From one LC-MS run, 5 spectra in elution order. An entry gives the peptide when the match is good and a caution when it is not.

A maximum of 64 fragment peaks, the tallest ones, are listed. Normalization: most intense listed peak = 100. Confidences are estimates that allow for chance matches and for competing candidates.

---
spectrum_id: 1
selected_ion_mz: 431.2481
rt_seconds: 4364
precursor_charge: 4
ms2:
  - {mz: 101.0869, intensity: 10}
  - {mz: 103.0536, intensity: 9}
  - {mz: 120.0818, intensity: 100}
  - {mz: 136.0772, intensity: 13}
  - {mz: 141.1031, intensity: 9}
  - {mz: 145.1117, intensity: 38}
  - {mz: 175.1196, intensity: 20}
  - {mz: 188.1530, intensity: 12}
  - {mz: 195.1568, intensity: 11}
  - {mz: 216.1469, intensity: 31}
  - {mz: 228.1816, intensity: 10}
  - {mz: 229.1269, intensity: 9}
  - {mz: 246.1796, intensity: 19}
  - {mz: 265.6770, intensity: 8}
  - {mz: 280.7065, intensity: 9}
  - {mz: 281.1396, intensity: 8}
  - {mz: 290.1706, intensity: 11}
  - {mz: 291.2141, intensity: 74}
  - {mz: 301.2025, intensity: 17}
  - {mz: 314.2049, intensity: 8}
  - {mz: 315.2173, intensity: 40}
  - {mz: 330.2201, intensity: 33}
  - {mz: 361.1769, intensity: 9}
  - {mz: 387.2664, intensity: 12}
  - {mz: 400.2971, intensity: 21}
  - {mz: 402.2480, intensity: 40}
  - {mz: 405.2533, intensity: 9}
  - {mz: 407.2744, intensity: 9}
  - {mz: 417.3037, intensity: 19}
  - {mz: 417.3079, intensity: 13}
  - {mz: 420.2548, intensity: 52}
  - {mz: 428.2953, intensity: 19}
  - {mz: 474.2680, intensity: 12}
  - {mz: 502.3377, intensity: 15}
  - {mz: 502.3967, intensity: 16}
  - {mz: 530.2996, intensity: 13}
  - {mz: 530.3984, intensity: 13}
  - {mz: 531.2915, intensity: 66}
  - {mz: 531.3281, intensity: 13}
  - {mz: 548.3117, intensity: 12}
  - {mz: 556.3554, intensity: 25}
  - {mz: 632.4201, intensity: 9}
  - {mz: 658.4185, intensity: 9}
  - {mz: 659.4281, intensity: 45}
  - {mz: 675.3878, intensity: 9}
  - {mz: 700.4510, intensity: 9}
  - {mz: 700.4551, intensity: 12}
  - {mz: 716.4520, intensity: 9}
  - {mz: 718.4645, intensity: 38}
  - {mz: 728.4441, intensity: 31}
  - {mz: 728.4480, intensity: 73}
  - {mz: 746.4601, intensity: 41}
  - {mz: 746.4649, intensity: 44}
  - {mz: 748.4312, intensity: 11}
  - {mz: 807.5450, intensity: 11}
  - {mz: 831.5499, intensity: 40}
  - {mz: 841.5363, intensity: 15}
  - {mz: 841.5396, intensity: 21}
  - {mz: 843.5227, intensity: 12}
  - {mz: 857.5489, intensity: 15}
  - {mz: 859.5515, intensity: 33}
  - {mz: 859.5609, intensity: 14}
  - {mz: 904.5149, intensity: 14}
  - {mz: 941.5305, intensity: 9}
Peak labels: {"y1 +K(+144.10)": 291.2141, "y2 +E": 420.2548, "y3 +Q": 548.3117, "b1 +(+144.10)-K(+144.10)": 417.3079, "b2 +I": 530.3984, "b3 +E": 659.4281, "b3++": 330.2201, "b4 +S": 746.4649, "b5 +I": 859.5515, "y2-H2O": 402.2480, "y3-H2O": 530.2996, "y3-NH3": 531.2915, "b4-H2O": 728.4480, "b5-H2O": 841.5396, "a2": 502.3967, "a5": 831.5499, "imm(F)": 120.0818}
Peptide matches:
1) (+144.10)-K(+144.10)IESIPAFQEK(+144.10), very likely
Modifications: an iTRAQ 4-plex tag on the N-terminus, an iTRAQ 4-plex tag on K1 and an iTRAQ 4-plex tag on K11; Matched intensity: 49%; Backbone bonds with an ion: 8 of 10; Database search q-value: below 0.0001; Stretches of unproven order: P6-F8

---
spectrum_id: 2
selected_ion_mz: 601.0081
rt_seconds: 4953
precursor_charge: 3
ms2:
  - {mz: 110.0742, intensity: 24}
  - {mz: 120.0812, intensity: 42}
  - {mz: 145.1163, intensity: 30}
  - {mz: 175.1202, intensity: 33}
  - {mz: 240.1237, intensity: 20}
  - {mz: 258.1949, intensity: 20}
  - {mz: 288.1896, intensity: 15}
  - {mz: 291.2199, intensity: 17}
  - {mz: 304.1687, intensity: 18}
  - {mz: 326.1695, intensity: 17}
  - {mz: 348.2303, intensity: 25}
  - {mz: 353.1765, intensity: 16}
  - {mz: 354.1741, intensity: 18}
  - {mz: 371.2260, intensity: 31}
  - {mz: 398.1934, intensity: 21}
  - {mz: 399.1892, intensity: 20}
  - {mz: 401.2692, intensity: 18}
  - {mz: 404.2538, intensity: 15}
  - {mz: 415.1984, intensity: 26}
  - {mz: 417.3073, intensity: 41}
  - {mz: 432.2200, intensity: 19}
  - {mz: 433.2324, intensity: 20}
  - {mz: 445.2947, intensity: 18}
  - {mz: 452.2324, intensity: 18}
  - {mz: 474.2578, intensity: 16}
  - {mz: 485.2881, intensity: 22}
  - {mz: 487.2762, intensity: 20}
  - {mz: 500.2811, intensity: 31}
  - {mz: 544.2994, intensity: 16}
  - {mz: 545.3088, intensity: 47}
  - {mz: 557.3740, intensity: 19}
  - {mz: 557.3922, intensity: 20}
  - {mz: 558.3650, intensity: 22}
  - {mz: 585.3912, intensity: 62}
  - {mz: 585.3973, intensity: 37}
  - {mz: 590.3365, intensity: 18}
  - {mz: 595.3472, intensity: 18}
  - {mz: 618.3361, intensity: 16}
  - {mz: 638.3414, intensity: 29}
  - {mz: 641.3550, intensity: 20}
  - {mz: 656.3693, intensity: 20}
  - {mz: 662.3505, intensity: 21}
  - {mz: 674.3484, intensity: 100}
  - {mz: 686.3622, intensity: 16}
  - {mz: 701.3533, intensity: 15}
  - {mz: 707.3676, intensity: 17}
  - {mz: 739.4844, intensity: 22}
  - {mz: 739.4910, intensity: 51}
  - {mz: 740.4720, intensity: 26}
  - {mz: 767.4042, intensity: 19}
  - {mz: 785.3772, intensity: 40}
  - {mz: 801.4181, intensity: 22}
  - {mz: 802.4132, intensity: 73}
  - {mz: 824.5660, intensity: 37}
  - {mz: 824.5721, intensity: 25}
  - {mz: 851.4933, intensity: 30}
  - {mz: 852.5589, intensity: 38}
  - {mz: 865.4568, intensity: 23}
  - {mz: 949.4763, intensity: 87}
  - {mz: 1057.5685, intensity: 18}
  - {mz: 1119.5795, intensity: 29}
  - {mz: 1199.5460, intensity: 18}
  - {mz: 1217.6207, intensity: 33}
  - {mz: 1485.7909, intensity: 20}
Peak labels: {"y1 +R": 175.1202, "y3 +QE": 432.2200, "y4 +I": 545.3088, "y5 +E": 674.3484, "y6 +Q": 802.4132, "y7 +F": 949.4763, "y9 +GL": 1119.5795, "b1 +(+144.10)-K(+144.10)": 417.3073, "b3 +PA": 585.3973, "b5 +PG": 739.4844, "b6 +L": 852.5589, "y3-NH3": 415.1984, "y6-NH3": 785.3772, "a6": 824.5660, "parent-NH3+++": 595.3472, "imm(F)": 120.0812}
Peptide matches:
1) (+144.10)-K(+144.10)PAPGLFQEIQER, near certain
Modifications: an iTRAQ 4-plex tag on the N-terminus and an iTRAQ 4-plex tag on K1; Matched intensity: 39%; Backbone bonds with an ion: 10 of 12; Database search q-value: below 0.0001; Protein: D,D-heptose 1,7-bisphosphate phosphatase (gph1, Q3YA41); Species: Acidithiobacillus ferrooxidans; Stretches of unproven order: P2-A3, Q11-E12

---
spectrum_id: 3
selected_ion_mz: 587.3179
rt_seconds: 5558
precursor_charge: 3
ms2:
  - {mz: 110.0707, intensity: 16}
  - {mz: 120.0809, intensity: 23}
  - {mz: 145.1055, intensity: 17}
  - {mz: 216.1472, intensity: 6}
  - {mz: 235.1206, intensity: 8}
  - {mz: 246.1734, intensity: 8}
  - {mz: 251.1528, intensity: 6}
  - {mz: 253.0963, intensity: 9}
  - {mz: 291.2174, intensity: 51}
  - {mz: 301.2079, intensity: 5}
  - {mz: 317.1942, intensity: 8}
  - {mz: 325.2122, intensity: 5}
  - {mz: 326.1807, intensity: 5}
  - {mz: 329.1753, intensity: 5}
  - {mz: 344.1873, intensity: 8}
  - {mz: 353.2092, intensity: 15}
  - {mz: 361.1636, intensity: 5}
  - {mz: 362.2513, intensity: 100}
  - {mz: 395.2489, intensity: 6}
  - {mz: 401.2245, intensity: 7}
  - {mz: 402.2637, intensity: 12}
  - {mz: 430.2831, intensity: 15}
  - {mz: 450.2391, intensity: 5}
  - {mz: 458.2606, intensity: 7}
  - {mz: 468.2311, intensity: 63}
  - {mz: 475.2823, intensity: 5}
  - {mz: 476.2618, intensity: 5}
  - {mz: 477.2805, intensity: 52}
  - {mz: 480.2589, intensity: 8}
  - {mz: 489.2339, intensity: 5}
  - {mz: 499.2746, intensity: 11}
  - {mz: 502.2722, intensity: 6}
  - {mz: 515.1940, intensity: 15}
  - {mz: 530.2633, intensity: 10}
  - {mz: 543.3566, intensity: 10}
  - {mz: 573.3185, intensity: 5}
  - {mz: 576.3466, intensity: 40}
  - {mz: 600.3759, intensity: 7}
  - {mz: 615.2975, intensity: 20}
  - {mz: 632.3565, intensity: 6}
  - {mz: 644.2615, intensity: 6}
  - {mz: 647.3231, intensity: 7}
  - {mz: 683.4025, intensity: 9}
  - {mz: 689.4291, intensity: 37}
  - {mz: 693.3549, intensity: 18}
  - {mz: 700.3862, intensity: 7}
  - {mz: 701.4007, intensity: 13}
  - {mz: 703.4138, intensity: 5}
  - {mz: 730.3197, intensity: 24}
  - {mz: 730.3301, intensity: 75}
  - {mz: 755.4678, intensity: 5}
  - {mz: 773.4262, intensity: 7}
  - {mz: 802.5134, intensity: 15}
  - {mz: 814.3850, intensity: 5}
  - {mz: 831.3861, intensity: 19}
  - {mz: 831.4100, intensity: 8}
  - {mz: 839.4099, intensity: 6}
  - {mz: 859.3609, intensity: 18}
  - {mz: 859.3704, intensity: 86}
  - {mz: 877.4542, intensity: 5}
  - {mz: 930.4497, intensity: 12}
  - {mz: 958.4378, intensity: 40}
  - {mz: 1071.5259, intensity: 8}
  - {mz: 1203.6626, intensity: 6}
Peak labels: {"y1 +K(+144.10)": 291.2174, "y2 +A": 362.2513, "y3 +D": 477.2805, "y4 +V": 576.3466, "y5 +L": 689.4291, "y6 +I": 802.5134, "b1 +(+144.10)-A": 216.1472, "b2 +H": 353.2092, "b3 +D": 468.2311, "b4 +F": 615.2975, "b5 +D": 730.3301, "b6 +E": 859.3704, "b7 +V": 958.4378, "b8 +I": 1071.5259, "a2": 325.2122, "a7": 930.4497, "imm(H)": 110.0707, "imm(F)": 120.0809}
Peptide matches:
1) (+144.10)-AHDFDEVILVDAK(+144.10), near certain
Modifications: an iTRAQ 4-plex tag on the N-terminus and an iTRAQ 4-plex tag on K13; Matched intensity: 62%; Backbone bonds with an ion: 12 of 12; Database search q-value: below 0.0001; Protein: Phosphoketolase (DN052_07850, A0A2W1K3I8); Species: Acidithiobacillus ferrooxidans; Stretches of unproven order: none

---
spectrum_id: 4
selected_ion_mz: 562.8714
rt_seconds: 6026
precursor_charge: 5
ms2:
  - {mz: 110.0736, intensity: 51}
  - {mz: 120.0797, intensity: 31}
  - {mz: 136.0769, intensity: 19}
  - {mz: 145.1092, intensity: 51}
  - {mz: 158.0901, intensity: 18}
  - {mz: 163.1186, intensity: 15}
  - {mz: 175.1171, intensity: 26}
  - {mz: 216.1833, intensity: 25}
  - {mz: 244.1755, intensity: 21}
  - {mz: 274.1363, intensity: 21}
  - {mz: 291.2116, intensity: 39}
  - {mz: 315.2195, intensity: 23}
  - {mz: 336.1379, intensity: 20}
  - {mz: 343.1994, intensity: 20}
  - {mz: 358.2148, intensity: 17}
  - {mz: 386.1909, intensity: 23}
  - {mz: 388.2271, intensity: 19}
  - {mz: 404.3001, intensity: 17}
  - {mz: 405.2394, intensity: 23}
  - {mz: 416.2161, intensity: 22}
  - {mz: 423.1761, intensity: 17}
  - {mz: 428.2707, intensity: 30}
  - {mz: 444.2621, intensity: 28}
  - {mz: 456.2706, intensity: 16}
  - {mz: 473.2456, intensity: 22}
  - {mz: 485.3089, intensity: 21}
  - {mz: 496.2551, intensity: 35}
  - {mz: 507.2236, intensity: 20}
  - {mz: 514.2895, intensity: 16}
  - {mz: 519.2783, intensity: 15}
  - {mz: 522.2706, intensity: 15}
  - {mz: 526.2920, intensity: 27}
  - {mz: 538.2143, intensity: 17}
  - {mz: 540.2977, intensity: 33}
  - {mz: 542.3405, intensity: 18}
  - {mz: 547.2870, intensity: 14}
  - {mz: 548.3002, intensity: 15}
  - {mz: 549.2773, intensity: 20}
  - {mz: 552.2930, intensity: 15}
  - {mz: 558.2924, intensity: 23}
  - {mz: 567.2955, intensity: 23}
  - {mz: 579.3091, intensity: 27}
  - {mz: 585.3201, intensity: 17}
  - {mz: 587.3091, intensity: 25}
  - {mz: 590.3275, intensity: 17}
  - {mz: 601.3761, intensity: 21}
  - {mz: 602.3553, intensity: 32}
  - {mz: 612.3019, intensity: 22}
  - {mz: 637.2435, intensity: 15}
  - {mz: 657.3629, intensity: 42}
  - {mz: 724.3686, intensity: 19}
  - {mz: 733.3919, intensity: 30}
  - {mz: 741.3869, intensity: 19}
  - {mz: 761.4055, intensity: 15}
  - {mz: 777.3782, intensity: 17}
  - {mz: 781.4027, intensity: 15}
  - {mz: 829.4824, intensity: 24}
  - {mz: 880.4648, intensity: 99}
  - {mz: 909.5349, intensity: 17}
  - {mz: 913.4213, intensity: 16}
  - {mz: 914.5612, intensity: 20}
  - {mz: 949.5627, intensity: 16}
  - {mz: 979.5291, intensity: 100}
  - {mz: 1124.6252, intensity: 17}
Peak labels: {"y1 +R": 175.1171, "y4 +FSS": 496.2551, "y5 +A": 567.2955, "b6": 829.4824, "y1-NH3": 158.0901, "y5-H2O": 549.2773, "y7-NH3": 777.3782, "imm(H)": 110.0736, "imm(F)": 120.0797, "tag ion": 145.1092}
Peptide matches:
1) (+144.10)-GNSK(+144.10)PGIHC(+45.99)EFTPGQENLAFSSR, toss-up

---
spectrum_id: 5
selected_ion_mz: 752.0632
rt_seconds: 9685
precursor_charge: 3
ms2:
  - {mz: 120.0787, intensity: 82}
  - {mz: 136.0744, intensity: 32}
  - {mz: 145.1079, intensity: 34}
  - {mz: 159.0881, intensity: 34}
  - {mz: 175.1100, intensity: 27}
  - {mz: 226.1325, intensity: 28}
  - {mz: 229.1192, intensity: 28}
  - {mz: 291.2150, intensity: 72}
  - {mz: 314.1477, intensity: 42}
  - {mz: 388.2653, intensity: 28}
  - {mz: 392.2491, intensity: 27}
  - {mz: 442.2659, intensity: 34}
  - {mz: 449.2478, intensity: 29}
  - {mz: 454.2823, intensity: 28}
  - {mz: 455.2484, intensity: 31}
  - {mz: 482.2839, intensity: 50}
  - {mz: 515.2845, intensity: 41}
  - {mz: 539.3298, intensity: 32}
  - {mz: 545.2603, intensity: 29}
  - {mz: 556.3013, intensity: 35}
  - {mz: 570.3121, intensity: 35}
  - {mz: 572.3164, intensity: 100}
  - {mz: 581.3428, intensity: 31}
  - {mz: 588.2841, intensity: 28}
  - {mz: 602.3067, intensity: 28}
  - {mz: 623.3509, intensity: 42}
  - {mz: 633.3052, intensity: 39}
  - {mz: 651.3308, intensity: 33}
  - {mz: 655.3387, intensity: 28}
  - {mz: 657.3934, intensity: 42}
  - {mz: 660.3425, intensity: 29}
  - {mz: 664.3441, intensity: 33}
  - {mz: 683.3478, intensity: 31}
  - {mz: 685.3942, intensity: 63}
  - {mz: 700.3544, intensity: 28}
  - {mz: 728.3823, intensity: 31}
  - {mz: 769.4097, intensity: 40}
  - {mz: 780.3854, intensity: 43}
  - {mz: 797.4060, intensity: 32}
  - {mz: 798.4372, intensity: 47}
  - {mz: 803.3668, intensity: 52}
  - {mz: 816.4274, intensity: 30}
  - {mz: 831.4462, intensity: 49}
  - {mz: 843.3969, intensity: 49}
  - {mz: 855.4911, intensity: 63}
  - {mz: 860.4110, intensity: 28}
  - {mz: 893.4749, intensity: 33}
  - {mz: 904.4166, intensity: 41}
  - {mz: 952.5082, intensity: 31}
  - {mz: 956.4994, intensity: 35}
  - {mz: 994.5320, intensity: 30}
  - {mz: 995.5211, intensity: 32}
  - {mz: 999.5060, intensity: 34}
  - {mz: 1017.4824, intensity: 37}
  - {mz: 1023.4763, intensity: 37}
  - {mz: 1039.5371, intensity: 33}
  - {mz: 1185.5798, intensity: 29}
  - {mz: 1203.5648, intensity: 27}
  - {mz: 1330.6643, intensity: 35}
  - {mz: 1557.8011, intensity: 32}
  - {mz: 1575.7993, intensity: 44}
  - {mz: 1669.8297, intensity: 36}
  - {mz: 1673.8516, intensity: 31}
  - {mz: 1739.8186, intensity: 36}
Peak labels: {"y7": 803.3668, "y8 +T": 904.4166, "y9 +L": 1017.4824, "y10 +W": 1203.5648, "y10++": 602.3067, "y12++ +PV": 700.3544, "b4": 515.2845, "b5 +G": 572.3164, "b6 +I": 685.3942, "b8 +IG": 855.4911, "y9-H2O": 999.5060, "y10-H2O": 1185.5798, "imm(W)": 159.0881, "tag ion": 145.1079}
Peptide matches:
1) (+144.10)-ALDAGIIGPVWLTPEEMAAR, very likely
Modifications: an iTRAQ 4-plex tag on the N-terminus; Matched intensity: 25%; Backbone bonds with an ion: 8 of 19; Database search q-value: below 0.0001; Protein: Phosphatase NudJ (nudJ, B7J5G2); Species: Acidithiobacillus ferrooxidans; Stretches of unproven order: A1-A4, I7-G8, P9-V10, P14-R20

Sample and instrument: organism=Acidithiobacillus ferrooxidans ATCC 53993. The sample: strain: ATCC 53993; material: cells; itraq mix: control (114), adapted to 100 mM CdSO4 (115), 60 min shock in 75 mM CdSO4 (116). Enzyme: trypsin. Note that the instrument was TripleTOF 5600.